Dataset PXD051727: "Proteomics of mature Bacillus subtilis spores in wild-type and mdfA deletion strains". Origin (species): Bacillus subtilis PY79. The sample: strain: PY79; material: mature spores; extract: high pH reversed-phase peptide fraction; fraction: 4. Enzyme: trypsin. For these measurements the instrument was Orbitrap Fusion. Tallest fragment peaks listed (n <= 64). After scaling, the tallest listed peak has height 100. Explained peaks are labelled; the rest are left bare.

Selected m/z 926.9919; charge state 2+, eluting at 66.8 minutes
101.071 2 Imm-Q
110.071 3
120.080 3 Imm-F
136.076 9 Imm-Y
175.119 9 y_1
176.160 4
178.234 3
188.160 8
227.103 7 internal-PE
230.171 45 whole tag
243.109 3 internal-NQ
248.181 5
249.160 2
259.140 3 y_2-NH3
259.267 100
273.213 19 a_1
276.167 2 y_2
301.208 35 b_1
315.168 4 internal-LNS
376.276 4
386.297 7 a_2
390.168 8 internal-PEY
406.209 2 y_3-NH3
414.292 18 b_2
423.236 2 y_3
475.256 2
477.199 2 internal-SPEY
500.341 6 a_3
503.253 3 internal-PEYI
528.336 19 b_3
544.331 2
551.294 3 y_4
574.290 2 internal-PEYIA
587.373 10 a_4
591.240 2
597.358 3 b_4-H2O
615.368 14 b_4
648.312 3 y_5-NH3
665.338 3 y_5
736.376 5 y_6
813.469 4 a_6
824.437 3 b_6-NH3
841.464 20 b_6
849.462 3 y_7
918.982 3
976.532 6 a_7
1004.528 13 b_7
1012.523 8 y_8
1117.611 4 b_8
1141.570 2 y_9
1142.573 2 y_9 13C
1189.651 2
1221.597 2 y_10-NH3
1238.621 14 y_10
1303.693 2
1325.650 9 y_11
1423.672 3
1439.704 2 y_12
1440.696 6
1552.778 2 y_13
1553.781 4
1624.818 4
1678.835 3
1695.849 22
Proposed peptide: [TMT6plex]-ALNSPEYIANQFTR (confidence 99%)
Mods: a TMT 6/10/11-plex tag on the N-terminus
Matched intensity: 66%
Cleavages seen: 13 of 13